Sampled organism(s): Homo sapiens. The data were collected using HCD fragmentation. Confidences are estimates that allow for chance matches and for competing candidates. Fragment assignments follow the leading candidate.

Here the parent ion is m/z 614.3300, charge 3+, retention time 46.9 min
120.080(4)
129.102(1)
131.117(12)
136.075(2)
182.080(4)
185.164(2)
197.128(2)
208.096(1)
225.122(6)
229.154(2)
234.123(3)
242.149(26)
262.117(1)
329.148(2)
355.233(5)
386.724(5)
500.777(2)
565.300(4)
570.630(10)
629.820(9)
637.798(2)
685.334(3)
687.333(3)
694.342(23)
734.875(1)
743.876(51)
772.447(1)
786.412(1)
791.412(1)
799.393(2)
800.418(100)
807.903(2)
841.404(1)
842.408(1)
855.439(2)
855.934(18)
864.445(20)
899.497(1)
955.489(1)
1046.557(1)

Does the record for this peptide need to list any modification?
No reportable modification.

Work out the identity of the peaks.
225.122 = b2-NH3, 242.149 = b2, 355.233 = b3, 386.724 = y6++, 500.777 = y8++, 565.300 = y9++, 629.820 = y10++, 685.334 = y11-H2O++, 694.342 = y11++, 734.875 = y12-H2O++, 743.876 = y12++, 772.447 = y6, 791.412 = y13-H2O++, 800.418 = y13++, 855.439 = b14++, 855.934 = y14-NH3++, 864.445 = y14++

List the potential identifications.
IQLVEEELDRAQERL
Conf.: very strong

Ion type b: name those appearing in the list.
b2, b3 and b14.